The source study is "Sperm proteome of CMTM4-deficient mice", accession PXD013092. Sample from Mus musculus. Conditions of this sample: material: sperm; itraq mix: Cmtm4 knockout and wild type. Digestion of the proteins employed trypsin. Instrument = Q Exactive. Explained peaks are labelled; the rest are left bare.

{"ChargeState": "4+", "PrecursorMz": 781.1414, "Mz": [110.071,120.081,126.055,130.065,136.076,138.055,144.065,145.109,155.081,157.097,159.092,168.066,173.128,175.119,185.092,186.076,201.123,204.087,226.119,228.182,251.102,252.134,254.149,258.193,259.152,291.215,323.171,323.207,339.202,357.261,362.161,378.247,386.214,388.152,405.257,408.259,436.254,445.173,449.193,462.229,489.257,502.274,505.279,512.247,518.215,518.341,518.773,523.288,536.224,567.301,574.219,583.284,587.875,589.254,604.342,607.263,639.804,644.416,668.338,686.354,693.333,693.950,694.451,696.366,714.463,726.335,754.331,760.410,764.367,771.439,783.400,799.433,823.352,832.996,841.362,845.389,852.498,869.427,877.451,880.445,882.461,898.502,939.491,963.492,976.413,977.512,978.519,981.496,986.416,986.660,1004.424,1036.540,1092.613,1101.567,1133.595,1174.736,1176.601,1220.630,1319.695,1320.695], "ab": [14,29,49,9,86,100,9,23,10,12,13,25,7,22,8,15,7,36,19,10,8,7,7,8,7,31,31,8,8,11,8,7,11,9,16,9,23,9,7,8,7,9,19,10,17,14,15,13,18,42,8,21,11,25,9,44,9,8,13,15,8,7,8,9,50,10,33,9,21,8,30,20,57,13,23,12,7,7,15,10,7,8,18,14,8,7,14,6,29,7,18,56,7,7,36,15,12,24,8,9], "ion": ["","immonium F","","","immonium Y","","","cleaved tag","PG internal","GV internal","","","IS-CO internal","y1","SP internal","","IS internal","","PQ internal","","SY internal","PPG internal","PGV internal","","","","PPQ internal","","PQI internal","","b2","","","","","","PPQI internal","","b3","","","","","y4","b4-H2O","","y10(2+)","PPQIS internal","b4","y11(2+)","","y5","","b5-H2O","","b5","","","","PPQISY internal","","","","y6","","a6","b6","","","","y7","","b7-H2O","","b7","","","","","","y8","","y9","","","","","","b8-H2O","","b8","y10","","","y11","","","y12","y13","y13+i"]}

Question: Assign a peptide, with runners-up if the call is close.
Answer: (itraq4)-GC(cam)SSAFSYPPQISYLVSPPGVSIASYSR
Probability: 0.99
Not ruled out: n/a

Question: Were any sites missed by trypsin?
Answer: No missed cleavages.